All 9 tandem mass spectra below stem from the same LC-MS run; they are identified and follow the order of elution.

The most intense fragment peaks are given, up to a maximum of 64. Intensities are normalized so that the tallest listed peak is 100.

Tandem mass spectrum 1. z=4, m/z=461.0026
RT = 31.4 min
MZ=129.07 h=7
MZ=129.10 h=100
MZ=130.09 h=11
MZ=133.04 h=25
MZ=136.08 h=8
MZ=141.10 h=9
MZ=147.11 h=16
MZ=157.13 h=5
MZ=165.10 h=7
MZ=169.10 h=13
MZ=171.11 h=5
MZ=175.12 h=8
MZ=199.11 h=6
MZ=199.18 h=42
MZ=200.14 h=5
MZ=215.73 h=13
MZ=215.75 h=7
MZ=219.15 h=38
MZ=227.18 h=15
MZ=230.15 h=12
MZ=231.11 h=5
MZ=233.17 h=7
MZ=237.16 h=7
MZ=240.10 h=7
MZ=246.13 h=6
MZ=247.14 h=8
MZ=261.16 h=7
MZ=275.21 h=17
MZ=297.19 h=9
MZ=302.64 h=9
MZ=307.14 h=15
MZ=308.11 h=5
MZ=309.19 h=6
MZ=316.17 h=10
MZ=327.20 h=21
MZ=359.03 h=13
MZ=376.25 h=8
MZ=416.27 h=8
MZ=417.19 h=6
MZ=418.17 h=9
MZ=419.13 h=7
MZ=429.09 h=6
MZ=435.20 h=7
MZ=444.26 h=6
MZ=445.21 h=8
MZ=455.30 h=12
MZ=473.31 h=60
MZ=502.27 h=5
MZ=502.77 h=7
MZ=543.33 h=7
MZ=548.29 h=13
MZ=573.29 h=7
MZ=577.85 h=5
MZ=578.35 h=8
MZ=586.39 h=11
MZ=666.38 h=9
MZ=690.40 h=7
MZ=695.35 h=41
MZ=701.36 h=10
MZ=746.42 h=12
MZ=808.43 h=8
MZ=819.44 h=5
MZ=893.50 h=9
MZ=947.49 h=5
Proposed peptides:
1) FVKPAFEQFC(cam)LPTKK as its M+1 isotope (prob. 99%)
Annotated peaks: 129.10 (y1-18); 130.09 (y1-17); 133.04 (imm(C(cam))); 147.11 (y1); 219.15 (a2); 237.16 (y4(2+)); 247.14 (b2); 275.21 (y2); 297.19 (int. KPA); 309.19 (int. PTK-18); 316.17 (int. PAF); 327.20 (int. PTK); 376.25 (y3); 444.26 (int. KPAF); 445.21 (int. PAFE); 455.30 (y4-18); 473.31 (y4); 502.27 (y8-18(2+)); 502.77 (y8-17(2+)); 543.33 (b5); 586.39 (y5); 690.40 (b6); 746.42 (y6); 819.44 (b7); 893.50 (y7); 947.49 (b8)

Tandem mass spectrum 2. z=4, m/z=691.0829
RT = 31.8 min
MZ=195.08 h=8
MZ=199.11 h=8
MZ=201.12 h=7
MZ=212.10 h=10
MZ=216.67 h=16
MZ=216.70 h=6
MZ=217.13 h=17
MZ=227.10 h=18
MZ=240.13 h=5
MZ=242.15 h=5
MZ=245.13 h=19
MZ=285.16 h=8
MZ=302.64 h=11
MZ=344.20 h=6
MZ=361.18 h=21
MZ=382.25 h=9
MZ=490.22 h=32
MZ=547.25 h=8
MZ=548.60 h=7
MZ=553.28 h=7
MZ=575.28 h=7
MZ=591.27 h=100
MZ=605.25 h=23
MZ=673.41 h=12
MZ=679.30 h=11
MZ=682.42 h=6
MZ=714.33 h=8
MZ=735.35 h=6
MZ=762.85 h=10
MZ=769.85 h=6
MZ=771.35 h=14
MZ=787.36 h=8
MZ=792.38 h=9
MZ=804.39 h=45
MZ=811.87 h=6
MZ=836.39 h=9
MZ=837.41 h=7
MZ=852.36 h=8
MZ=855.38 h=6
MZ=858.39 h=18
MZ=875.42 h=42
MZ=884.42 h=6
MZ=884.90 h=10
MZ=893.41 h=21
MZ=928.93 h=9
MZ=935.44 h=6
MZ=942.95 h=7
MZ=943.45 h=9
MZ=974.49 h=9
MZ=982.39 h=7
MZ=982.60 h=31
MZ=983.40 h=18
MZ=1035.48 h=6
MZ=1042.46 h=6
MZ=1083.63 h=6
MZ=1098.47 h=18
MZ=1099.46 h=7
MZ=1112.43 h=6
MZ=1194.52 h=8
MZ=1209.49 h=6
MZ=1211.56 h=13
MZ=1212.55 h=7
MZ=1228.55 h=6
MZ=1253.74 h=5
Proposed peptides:
1) NPGQRPSMDDLKSDPFVANVTEADR as its M+2 isotope (prob. 99%)
Annotated peaks: 195.08 (b2-17); 201.12 (int. VT); 212.10 (b2); 217.13 (int. PF-28); 245.13 (int. PF); 285.16 (int. VAN); 344.20 (int. PFV); 361.18 (y3); 490.22 (y4); 553.28 (b5); 591.27 (y5); 762.85 (b14-17(2+)); 771.35 (b14(2+)); 787.36 (y7-17); 804.39 (y7); 858.39 (y8-17); 875.42 (y8); 884.42 (b16-18(2+)); 884.90 (b16-17(2+)); 893.41 (b16(2+)); 942.95 (b17(2+)); 943.45 (b17(2+) M+1); 974.49 (y9); 1035.48 (b19(2+)); 1098.47 (b10); 1194.52 (b11-17); 1211.56 (b11)

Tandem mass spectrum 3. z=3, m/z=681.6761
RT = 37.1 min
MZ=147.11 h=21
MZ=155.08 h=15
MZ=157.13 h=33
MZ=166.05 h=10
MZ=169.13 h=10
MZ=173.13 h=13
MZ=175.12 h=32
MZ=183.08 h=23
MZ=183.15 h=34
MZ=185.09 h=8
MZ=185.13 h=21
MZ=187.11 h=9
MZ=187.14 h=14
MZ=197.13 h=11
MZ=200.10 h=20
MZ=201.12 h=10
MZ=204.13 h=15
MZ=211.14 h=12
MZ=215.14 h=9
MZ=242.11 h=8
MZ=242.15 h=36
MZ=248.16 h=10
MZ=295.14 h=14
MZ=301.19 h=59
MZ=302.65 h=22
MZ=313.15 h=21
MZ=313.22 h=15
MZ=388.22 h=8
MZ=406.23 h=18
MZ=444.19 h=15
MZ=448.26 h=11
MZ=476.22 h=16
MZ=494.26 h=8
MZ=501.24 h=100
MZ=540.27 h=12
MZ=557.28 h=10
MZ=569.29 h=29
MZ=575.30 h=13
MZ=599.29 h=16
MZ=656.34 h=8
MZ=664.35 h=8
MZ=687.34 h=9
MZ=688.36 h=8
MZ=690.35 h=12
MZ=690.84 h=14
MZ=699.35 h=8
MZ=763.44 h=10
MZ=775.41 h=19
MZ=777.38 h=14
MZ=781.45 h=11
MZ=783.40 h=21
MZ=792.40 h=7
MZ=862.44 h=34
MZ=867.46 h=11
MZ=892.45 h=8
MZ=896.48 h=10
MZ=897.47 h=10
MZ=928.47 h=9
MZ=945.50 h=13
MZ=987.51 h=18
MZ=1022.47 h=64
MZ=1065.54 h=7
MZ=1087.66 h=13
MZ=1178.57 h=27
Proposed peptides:
1) AQPSQMLGPGSPIEEAFPGK as its M+2 isotope (prob. 90%)
Annotated peaks: 147.11 (y1); 183.08 (b2-17); 187.11 (y2-17); 200.10 (b2); 204.13 (y2); 301.19 (y3); 448.26 (y4); 494.26 (y9(2+)); 557.28 (y11-18(2+)); 777.38 (y7); 987.51 (y9)

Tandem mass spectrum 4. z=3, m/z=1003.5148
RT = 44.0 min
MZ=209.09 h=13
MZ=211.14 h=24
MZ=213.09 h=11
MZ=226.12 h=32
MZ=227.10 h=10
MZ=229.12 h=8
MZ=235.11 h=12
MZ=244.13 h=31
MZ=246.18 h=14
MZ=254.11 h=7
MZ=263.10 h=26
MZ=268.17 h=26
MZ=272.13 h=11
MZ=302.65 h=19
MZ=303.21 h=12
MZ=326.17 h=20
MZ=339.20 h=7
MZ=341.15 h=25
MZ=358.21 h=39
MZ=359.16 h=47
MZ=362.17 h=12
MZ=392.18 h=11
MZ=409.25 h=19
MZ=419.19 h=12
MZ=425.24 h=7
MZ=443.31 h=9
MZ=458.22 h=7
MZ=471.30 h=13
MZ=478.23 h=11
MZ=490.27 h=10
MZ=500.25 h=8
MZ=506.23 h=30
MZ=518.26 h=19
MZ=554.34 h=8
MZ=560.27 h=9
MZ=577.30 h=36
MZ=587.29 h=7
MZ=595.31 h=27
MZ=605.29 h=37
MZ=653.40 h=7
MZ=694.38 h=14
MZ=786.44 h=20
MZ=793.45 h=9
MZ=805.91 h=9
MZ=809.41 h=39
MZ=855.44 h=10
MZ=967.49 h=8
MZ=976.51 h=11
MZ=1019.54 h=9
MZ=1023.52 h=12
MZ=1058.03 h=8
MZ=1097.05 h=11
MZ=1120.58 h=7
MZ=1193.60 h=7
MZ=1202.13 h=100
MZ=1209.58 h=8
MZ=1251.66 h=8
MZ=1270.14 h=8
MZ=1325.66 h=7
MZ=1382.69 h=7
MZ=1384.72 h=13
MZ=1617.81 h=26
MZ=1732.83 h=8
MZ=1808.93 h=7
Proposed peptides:
1) DKDFVPIFITVDPERDTPEVVGEYVK as its M+1 isotope (prob. 99%)
Annotated peaks: 211.14 (int. PI); 213.09 (int. DP); 226.12 (b2-18); 227.10 (b2-17); 229.12 (int. EV); 235.11 (int. DF-28); 244.13 (b2); 246.18 (y2); 263.10 (int. DF); 326.17 (int. PEV); 341.15 (b3-18); 358.21 (int. PIF); 359.16 (b3); 362.17 (int. DFV); 392.18 (int. EYV); 409.25 (y3); 425.24 (int. PEVV); 471.30 (int. PIFI); 478.23 (a4); 490.27 (int. KDFV); 506.23 (b4); 577.30 (y5-18); 587.29 (b5-18); 595.31 (y5); 605.29 (b5); 694.38 (y6); 793.45 (y7); 809.41 (y14(2+)); 1019.54 (y9); 1023.52 (y18(2+)); 1097.05 (y19(2+)); 1120.58 (y10); 1193.60 (y21-17(2+)); 1202.13 (y21(2+)); 1251.66 (y22(2+)); 1382.69 (y24(2+)); 1617.81 (y14); 1732.83 (y15)

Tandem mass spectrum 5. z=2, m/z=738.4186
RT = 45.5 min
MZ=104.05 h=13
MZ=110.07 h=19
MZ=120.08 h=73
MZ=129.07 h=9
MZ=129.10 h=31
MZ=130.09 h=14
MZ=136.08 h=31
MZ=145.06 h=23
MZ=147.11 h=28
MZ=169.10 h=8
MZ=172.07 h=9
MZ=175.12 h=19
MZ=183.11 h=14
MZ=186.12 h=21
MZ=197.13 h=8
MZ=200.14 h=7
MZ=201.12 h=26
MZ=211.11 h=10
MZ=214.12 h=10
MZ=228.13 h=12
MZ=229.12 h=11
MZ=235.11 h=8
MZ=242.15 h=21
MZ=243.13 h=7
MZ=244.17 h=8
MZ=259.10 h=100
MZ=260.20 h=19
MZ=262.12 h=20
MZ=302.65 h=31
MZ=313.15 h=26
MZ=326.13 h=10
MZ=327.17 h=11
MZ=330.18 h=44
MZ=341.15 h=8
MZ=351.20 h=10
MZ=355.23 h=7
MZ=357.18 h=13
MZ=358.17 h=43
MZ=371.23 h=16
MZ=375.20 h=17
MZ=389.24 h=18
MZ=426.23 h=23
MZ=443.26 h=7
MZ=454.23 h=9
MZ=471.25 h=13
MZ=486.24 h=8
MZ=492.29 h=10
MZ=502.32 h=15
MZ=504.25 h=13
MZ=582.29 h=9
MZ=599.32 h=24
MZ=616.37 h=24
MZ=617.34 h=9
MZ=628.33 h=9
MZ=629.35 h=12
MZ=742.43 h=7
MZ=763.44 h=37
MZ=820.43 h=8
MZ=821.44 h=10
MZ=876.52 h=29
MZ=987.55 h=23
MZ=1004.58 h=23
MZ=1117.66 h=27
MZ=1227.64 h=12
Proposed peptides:
1) SGNVLQIFNIELK as its M+1 isotope (prob. 99%)
Annotated peaks: 120.08 (imm(F)); 129.10 (y1-18); 130.09 (y1-17); 145.06 (b2); 147.11 (y1); 172.07 (int. GN); 186.12 (int. NV-28); 200.14 (int. NI-28); 214.12 (int. NV); 228.13 (int. NI); 242.15 (int. LQ); 243.13 (int. IE); 259.10 (b3); 260.20 (y2); 262.12 (int. FN); 330.18 (a4); 341.15 (b4-17); 355.23 (int. LQI); 357.18 (int. NIE); 358.17 (b4); 371.23 (y3-18); 375.20 (int. IFN); 389.24 (y3); 443.26 (a5); 454.23 (b5-17); 471.25 (b5); 502.32 (y4); 504.25 (int. FNIE); 582.29 (b6-17); 599.32 (b6); 616.37 (y5); 763.44 (y6); 876.52 (y7); 987.55 (y8-17); 1004.58 (y8); 1117.66 (y9)

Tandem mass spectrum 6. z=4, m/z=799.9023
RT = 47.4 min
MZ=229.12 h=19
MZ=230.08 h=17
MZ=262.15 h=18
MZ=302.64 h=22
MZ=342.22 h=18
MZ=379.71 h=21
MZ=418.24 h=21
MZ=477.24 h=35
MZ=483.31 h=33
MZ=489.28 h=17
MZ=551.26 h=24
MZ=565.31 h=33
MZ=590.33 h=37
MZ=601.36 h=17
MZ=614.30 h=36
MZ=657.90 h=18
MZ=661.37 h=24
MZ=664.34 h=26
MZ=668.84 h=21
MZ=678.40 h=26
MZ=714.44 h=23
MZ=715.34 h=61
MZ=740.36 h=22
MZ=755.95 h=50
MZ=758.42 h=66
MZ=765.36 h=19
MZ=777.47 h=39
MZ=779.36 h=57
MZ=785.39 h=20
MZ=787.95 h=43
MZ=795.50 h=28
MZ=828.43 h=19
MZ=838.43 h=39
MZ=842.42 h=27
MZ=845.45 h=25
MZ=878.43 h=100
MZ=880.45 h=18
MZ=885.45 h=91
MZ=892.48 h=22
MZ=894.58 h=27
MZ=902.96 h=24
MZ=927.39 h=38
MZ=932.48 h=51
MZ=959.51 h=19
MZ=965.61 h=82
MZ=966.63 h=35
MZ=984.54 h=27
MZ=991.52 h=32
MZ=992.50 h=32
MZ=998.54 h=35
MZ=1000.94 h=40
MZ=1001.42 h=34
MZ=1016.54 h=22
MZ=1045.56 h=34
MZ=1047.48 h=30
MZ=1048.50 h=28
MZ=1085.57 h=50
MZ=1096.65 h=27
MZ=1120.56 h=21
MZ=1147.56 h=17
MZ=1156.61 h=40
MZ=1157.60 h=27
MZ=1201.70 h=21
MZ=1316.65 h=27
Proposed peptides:
1) ETLKLPLVAMVFGSDDYC(cam)ASLGITHSQSR as its M+1 isotope (prob. 99%)
Annotated peaks: 262.15 (y2); 477.24 (y4); 483.31 (b9(2+)); 614.30 (y5); 715.34 (y6); 740.36 (y13(2+)); 795.50 (b7); 828.43 (y7); 885.45 (y8); 894.58 (b8); 965.61 (b9); 998.54 (y9); 1000.94 (y18(2+)); 1047.48 (b19-17(2+)); 1085.57 (y10); 1096.65 (b10); 1147.56 (b21-17(2+)); 1156.61 (y11); 1316.65 (y12)

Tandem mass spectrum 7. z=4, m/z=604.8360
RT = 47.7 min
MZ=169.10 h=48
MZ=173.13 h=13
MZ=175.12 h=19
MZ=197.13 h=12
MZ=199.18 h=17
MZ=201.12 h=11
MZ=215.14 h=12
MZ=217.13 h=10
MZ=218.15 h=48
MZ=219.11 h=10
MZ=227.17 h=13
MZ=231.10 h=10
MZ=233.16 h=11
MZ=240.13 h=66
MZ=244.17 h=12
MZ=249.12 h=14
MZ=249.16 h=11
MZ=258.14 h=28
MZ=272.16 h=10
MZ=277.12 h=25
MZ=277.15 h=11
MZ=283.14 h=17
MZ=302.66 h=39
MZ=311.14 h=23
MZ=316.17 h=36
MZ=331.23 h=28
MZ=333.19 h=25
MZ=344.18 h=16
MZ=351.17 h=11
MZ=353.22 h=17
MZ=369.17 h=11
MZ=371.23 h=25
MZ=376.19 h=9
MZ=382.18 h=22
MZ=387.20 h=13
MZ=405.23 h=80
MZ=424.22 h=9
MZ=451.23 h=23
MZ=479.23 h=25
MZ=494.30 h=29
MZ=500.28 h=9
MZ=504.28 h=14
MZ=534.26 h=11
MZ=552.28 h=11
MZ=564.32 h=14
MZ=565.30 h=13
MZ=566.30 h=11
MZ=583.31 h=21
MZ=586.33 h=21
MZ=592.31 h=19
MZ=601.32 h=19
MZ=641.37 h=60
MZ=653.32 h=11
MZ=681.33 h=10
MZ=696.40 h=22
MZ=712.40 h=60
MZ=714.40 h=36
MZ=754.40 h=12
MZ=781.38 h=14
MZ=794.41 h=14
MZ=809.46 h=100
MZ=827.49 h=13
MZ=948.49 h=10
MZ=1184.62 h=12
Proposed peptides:
1) EKLTEILFEKFEVPAFYLAK as its M+1 isotope (prob. 99%)
Annotated peaks: 169.10 (int. PA); 197.13 (int. VP); 199.18 (int. IL-28); 201.12 (y2-17); 215.14 (int. LT); 218.15 (y2); 219.11 (int. AF); 227.17 (int. IL); 231.10 (int. TE); 240.13 (b2-18); 249.12 (int. FE-28); 249.16 (int. YL-28); 258.14 (b2); 277.12 (int. FE); 277.15 (int. YL); 283.14 (int. FY-28); 311.14 (int. FY); 316.17 (int. PAF); 331.23 (y3); 344.18 (int. LTE); 353.22 (b3-18); 371.23 (b3); 376.19 (int. FEV); 382.18 (int. AFY); 405.23 (y7(2+)); 424.22 (int. FYL); 479.23 (int. PAFY); 494.30 (y4); 504.28 (int. KFEV); 552.28 (int. FEKF); 583.31 (b5-18); 592.31 (int. PAFYL); 601.32 (b5); 641.37 (y5); 696.40 (b6-18); 712.40 (y6); 714.40 (b6); 754.40 (b12(2+)); 809.46 (y7); 827.49 (b7); 1184.62 (y10)

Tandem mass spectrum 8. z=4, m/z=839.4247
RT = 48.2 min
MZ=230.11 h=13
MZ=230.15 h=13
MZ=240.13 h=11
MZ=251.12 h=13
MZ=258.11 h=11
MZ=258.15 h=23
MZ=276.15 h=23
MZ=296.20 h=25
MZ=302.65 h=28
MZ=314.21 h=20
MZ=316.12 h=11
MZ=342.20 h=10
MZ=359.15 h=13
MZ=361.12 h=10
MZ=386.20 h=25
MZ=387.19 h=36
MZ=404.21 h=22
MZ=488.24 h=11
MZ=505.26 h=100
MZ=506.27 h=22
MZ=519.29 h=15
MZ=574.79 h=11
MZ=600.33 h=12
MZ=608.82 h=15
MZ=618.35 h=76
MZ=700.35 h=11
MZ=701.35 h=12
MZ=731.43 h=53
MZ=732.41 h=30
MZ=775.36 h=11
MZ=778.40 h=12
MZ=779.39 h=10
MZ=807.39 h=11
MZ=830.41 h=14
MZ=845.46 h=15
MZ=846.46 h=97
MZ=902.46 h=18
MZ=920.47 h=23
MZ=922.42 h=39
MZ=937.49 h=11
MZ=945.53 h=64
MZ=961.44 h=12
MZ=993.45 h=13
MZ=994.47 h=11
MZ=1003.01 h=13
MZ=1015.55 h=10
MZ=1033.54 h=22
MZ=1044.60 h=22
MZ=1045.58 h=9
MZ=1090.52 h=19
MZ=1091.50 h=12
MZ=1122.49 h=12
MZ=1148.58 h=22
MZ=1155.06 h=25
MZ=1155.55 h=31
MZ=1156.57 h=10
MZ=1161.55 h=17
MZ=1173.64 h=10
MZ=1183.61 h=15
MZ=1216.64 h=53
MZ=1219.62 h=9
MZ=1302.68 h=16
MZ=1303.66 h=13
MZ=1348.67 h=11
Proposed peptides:
1) LLFDKDSTLDAEMDNLTKEEVVDLLTQEK as its M+2 isotope (prob. 99%)
Annotated peaks: 230.11 (int. TQ); 230.15 (int. TK); 258.11 (int. QE); 258.15 (y2-18); 276.15 (y2); 316.12 (int. DAE); 342.20 (int. DLL); 361.12 (int. MDN); 386.20 (y3-18); 387.19 (y3-17); 404.21 (y3); 488.24 (y4-17); 505.26 (y4); 574.79 (b10(2+)); 600.33 (b5-17); 618.35 (y5); 731.43 (y6); 846.46 (y7); 902.46 (b8-18); 920.47 (b8); 937.49 (y16(2+)); 945.53 (y8); 1003.01 (y17(2+)); 1015.55 (b9-18); 1033.54 (b9); 1044.60 (y9); 1090.52 (b19(2+)); 1148.58 (b10); 1155.06 (b20(2+)); 1173.64 (y10); 1219.62 (b11); 1302.68 (y11); 1348.67 (b12)

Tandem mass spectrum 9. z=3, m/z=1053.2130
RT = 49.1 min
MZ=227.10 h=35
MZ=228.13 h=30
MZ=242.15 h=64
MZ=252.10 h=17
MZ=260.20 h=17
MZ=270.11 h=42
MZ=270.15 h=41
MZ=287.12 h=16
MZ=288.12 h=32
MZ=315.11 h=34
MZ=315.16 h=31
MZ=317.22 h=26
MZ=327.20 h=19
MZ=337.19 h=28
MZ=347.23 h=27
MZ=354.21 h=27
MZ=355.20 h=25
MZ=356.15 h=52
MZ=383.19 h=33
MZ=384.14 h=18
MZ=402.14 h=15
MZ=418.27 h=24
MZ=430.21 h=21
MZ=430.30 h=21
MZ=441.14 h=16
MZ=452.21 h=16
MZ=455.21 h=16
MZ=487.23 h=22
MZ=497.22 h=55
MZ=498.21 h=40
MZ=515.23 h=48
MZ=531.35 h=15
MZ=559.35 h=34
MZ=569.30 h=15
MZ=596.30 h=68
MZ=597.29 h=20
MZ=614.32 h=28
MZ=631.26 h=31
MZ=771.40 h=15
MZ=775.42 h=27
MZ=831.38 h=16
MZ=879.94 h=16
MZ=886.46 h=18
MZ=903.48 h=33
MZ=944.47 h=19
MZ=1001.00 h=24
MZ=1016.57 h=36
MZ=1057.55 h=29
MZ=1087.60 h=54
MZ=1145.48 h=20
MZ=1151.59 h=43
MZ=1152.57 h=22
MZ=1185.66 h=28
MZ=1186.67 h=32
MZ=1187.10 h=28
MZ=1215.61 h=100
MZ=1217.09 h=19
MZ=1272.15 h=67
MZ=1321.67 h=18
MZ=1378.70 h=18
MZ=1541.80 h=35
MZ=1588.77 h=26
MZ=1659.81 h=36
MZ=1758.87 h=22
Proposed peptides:
1) EASLNVLGAGMLLEVANC(cam)EGGQRLDELGLK as its M+1 isotope (prob. 99%)
Annotated peaks: 228.13 (int. LN); 242.15 (int. LGA); 260.20 (y2); 270.11 (b3-18); 288.12 (b3); 315.16 (int. SLN); 317.22 (y3); 327.20 (int. LNV); 383.19 (b4-18); 430.30 (y4); 498.21 (b5-17); 559.35 (y5); 596.30 (b6-18); 597.29 (b6-17); 614.32 (b6); 879.94 (y16(2+)); 944.47 (y17(2+)); 1001.00 (y18(2+)); 1057.55 (y19(2+)); 1151.59 (y21(2+)); 1185.66 (y11); 1186.67 (y11 M+1); 1187.10 (y22(2+)); 1215.61 (y23(2+)); 1272.15 (y24(2+)); 1321.67 (y25(2+)); 1378.70 (y26(2+)); 1588.77 (y14); 1659.81 (y15); 1758.87 (y16)

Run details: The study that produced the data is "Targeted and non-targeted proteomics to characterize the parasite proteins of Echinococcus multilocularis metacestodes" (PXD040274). Taxonomy: Echinococcus multilocularis. Enzyme: trypsin. Ions fragmented via HCD.